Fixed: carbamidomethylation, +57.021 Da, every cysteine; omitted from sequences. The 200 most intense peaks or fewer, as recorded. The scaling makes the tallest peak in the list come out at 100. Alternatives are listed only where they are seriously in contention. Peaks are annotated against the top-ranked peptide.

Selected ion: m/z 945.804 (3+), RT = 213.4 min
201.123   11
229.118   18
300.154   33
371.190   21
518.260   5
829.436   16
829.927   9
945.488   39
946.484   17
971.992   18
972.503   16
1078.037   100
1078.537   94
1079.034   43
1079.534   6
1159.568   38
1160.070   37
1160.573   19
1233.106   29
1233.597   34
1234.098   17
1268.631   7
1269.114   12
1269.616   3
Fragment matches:
y18^2+	1078.04
y18^2+ iso1	1078.54
y18^2+ iso2	1079.03
y19^2+	1159.57
y19^2+ iso1	1160.07
b3	300.15
y20^2+	1233.11
b4	371.19
y19^2+ iso2	1160.57
b2	229.12
y16^2+	971.99
y13^2+	829.44
a2	201.12
y21^2+	1268.63
y18^2+ iso3	1079.53
b5	518.26
Rank 1: DLAAFYPDLGDERLQTAICVFHQR
P(correct): 90%
Mods: only the fixed ones; Molecular formula: C126H191N35O38S; Theoretical neutral mass: 2834.3810 Da; Intensity explained: 77%; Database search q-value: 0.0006; Protein's organism: Pseudomonas putida; Neutral mass: 2834.390 Da; Stretches of unproven order: D1-L2, P7-D8, L9-D11, E12-R24

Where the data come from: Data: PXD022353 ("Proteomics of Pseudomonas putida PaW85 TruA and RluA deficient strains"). Organism(s): Pseudomonas putida KT2440. Sample conditions: strain: PaW85 (KT2440 isogenic); material: whole cells; genotype: truA deletion; medium: M9 glucose + casamino acids; time: mid-log phase. Protein cleavage by trypsin. Instrument for these spectra: LTQ Orbitrap XL.